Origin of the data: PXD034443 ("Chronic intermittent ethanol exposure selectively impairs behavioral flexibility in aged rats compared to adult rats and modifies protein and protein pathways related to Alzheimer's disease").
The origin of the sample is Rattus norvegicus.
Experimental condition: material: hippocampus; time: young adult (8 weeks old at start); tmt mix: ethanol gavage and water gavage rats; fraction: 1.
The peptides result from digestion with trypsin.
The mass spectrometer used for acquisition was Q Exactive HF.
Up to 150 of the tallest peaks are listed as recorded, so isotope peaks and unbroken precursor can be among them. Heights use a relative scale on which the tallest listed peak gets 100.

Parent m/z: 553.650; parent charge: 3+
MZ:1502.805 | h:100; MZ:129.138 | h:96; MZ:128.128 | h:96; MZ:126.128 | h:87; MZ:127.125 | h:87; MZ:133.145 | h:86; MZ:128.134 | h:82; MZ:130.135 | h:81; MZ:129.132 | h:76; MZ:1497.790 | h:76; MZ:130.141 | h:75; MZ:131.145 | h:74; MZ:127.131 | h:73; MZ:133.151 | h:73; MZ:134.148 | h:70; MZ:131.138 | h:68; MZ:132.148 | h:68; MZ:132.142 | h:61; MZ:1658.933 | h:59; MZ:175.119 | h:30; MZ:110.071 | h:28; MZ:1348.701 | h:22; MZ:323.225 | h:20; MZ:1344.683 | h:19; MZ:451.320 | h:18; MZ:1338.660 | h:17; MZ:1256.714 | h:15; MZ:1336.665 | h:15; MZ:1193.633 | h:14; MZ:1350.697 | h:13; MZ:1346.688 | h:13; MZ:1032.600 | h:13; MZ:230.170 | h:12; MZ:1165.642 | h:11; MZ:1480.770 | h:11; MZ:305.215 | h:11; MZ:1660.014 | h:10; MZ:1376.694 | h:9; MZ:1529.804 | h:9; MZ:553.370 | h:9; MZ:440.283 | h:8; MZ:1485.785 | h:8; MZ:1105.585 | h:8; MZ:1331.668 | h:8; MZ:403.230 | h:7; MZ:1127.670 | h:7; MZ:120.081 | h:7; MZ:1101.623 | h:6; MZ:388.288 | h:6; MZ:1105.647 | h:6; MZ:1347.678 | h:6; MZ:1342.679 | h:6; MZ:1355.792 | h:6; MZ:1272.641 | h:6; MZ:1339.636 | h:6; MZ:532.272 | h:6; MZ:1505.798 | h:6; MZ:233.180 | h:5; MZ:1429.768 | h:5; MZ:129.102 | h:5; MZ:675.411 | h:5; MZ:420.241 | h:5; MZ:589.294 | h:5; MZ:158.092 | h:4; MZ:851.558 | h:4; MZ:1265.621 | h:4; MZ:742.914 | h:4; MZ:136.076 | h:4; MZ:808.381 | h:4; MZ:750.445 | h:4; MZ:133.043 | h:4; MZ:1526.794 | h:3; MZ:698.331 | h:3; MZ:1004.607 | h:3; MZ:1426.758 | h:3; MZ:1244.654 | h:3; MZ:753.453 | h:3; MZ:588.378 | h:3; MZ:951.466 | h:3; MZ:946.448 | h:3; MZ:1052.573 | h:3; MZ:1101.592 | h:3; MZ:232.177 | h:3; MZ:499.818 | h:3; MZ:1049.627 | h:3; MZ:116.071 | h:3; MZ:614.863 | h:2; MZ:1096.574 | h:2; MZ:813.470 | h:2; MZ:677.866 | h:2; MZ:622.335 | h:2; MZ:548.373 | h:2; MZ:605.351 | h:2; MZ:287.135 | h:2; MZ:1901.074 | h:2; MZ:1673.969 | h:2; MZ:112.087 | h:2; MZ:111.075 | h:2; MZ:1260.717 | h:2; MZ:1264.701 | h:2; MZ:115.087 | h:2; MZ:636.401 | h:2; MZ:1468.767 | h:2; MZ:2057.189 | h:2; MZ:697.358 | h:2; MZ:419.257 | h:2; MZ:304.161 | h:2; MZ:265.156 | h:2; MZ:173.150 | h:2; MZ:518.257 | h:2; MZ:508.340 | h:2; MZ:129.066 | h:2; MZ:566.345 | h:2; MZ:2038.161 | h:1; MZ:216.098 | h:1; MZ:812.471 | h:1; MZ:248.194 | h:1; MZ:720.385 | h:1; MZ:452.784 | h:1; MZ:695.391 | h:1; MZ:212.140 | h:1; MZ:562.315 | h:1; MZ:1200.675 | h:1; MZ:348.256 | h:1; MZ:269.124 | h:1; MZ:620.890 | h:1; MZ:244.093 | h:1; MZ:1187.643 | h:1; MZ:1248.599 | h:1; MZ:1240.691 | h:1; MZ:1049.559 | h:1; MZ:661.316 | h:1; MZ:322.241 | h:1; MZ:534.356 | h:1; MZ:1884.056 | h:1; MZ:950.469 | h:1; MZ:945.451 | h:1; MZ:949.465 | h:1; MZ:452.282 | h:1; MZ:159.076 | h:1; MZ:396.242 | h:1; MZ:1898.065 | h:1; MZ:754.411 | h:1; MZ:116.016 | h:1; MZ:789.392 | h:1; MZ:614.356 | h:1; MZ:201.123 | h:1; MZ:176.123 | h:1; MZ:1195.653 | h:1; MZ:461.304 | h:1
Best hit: [TMTpro]-NK[TMTpro]FEEVER
Estimated confidence: 0.90
Intensity explained: 67%
Protein match: Glucosidase 2 subunit beta (Prkcsh, F7EM53)
Assignments:
175.12: y1 +R
304.16: y2 +E
403.23: y3 +V
532.27: y4 +E
661.32: y5 +E
808.38: y6 +F
1240.69: y7 +K[TMTpro]
419.26: b1 +[TMTpro]-N
851.56: b2 +K[TMTpro]
499.82: b3++ +F
1127.67: b4 +E
1256.71: b5 +E
1355.79: b6 +V
742.91: b7++ +E
158.09: y1-NH3
287.14: y2-NH3
1658.93: precursor
112.09: imm R-NH3
120.08: imm F
305.22: cleaved tag
126.13: reporter ion
127.13: reporter ion
127.13: reporter ion
128.13: reporter ion
128.13: reporter ion
129.13: reporter ion
129.14: reporter ion
130.14: reporter ion
130.14: reporter ion
131.14: reporter ion
131.15: reporter ion
132.14: reporter ion
132.15: reporter ion
133.15: reporter ion
133.15: reporter ion
134.15: reporter ion
176.12: y1 iso1